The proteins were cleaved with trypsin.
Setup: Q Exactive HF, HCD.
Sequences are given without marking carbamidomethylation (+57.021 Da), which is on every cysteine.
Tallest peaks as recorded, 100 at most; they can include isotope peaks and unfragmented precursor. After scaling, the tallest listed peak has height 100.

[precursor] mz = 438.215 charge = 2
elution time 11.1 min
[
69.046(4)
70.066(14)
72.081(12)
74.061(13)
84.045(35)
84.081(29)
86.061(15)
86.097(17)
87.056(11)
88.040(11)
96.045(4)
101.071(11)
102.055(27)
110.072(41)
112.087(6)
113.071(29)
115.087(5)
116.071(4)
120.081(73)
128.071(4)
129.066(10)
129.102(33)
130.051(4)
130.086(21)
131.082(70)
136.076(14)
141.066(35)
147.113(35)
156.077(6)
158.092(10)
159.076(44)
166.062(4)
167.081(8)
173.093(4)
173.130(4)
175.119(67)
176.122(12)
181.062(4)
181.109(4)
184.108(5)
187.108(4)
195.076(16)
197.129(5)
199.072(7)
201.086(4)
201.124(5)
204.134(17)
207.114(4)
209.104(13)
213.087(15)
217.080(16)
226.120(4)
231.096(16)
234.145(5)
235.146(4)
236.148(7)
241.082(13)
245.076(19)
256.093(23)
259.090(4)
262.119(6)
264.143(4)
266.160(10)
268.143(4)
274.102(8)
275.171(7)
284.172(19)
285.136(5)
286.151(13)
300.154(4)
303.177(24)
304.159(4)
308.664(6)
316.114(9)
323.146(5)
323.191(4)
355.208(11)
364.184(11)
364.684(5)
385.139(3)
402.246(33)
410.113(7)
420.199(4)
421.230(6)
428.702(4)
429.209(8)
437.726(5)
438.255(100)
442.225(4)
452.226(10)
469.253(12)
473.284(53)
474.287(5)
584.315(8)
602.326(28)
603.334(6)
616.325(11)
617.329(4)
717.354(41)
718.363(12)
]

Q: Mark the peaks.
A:
175.119,y1 +R
303.177,y2 +Q
402.246,y3 +V
473.284,y4 +A
602.326,y5 +E
717.354,y6 +D
159.076,b2 +GT
274.102,b3 +D
158.092,y1-NH3
286.151,y2-NH3
584.315,y5-H2O
141.066,b2-H2O
256.093,b3-H2O
385.139,b4-H2O
131.082,a2
429.209,p-H2O²⁺
300.154,internal-EAV
316.114,internal-DEA
72.081,Imm-V
74.061,Imm-T
84.045,Imm-E-H2O
88.040,Imm-D
101.071,Imm-Q
102.055,Imm-E
112.087,Imm-R-NH3
176.122,y1 isotope
474.287,y4 isotope
603.334,y5 isotope
718.363,y6 isotope

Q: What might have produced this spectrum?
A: GTDEAVQR
Reliability: 0.99

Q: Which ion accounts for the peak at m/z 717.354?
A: m/z: 717.354 | Ion: y6 | Description: the last 6 residues (DEAVQR), charge 1+